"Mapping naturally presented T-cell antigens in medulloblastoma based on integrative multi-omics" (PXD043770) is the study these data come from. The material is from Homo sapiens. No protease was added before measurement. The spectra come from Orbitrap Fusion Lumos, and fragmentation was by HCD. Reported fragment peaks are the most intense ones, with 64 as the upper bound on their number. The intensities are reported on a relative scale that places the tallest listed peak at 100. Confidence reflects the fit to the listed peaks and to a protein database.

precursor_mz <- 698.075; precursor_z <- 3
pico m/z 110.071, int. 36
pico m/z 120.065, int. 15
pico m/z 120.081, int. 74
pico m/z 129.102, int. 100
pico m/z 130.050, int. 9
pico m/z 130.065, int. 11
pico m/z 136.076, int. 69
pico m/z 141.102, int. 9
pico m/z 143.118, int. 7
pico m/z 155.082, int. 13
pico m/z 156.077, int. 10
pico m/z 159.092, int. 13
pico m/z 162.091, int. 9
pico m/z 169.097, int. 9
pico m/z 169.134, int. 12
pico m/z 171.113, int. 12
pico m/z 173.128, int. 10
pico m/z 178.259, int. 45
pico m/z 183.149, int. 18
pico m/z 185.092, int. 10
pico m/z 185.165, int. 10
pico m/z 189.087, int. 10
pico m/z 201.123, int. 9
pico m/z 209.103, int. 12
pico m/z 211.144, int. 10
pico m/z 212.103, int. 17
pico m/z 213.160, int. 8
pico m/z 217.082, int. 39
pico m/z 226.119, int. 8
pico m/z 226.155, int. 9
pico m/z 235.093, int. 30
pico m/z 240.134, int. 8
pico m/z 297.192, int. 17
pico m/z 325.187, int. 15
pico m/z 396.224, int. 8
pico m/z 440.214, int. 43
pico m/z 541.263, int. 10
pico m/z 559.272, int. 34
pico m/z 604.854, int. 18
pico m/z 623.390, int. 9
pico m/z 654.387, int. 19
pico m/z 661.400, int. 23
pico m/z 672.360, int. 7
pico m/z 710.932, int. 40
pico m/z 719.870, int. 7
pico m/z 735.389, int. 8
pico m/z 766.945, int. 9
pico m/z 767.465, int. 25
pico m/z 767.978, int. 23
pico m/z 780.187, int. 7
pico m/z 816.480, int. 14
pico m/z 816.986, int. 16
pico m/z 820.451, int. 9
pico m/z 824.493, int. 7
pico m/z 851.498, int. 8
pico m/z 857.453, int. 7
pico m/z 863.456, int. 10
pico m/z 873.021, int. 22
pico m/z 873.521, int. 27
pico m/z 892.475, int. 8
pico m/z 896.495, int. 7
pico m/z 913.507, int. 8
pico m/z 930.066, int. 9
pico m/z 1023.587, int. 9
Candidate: IPGGAKVIDATGKLVIPGGIDT
P(correct): 99%
PTMs: none
Formula: C94H162N24O29
Calculated monoisotopic mass: 2091.1940 Da
Bonds covered: 13 of 21
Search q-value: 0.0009
Observed mass: 2091.203 Da
Order not shown by the fragments: I1-P2, K6-V7, I8-D9, A10-T11, G12-K13, P17-G19
Peak annotations:
| m/z | ion |
|---|---|
| 120.065 | y1 |
| 235.093 | y2 |
| 559.272 | y6 |
| 672.360 | y7 |
| 211.144 | b2 |
| 325.187 | b4 |
| 396.224 | b5 |
| 623.390 | b7 |
| 851.498 | b9 |
| 1023.587 | b11 |
| 604.854 | b13^2 |
| 661.400 | b14^2 |
| 710.932 | b15^2 |
| 767.465 | b16^2 |
| 873.021 | b19^2 |
| 217.082 | y2-H2O |
| 541.263 | y6-H2O |
| 183.149 | a2 |
| 297.192 | a4 |
| 212.103 | int(PGG) |
| 440.214 | int(PGGID) |
| 873.521 | b19^2 iso1 |